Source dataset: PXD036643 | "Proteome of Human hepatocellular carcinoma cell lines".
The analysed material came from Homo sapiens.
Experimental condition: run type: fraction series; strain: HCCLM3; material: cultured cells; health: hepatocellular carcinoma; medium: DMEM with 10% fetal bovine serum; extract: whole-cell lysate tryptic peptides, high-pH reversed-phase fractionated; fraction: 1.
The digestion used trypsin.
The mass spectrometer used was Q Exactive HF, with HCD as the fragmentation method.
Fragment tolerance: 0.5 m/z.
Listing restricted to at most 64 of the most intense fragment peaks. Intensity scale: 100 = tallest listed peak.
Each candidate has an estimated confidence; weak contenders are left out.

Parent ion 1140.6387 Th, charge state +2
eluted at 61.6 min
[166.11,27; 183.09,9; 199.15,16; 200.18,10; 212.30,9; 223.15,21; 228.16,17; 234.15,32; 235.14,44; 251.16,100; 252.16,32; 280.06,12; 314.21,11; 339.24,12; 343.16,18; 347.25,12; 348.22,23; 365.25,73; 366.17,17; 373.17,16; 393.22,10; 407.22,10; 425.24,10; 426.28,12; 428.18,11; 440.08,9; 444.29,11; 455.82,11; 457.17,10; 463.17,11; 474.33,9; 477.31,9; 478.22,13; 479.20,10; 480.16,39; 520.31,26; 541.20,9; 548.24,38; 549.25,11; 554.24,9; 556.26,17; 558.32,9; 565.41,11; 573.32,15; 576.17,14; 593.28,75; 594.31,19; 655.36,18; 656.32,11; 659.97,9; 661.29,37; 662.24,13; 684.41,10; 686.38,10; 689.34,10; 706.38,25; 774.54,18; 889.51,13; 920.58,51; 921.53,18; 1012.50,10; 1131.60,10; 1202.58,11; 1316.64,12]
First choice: IHNIDIPTTQQVPHIEALLK - 99%
PTMs: none
Chemical formula: C103H170N28O30
Intensity explained: 43%
Cleavages seen: 10 of 19
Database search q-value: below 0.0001
Protein's organism: Homo sapiens
Measured neutral mass: 2279.263 Da
Order not fixed by the main ion series: I1-H2, P7-V12, P13-H14, L18-K20
Assignments:
a2 223.15
b2 251.16
b3-H2O 347.25
b3-NH3 348.22
b3 365.25
b3 13C 366.17
y3 373.17
y4-H2O 426.28
y4 444.29
b4 478.22
y5 573.32
b5 593.28
b5 13C 594.31
y6 686.38
b6-NH3 689.34
b6 706.38
y8 920.58
y8 13C 921.53
prec-H2O 2+ 1131.60